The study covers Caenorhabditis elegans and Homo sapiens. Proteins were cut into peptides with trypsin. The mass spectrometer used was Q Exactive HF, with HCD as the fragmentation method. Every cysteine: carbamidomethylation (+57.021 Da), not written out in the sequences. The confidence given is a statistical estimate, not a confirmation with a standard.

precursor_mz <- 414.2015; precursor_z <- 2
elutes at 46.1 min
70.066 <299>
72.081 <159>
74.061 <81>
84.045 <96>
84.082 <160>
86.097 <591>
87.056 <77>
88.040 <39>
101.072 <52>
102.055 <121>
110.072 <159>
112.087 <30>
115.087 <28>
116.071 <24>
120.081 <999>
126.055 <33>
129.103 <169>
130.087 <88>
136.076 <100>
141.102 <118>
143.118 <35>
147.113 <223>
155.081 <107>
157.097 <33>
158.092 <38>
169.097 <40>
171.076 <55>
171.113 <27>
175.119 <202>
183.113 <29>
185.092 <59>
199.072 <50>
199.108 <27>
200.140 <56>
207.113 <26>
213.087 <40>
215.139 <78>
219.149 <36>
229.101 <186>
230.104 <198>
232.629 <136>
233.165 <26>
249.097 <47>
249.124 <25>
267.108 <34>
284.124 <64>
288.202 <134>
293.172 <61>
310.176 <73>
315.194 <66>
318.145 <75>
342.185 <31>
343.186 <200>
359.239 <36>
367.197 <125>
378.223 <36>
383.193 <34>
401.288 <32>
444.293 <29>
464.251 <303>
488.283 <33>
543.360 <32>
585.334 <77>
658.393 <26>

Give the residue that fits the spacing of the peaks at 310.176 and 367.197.
Measured gap 57.021 versus residue mass 57.021: a match to glycine (G).

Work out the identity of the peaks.
147.113: y1 +K; 310.176: y2 +Y; 367.197: y3 +G; 464.251: y4 +P; 232.629: y4^2; 129.103: y1-H2O; 130.087: y1-NH3; 199.072: b2-H2O; 102.055: a1; 318.145: int PGY; 70.066: P immonium; 84.045: E-H2O immonium; 84.082: K-NH3 immonium; 120.081: F immonium; 136.076: Y immonium

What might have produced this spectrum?
- ESFPGYK (confidence 90%)

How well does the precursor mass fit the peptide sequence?
The m/z should be 414.2003 in theory, so the error is +2.8 ppm.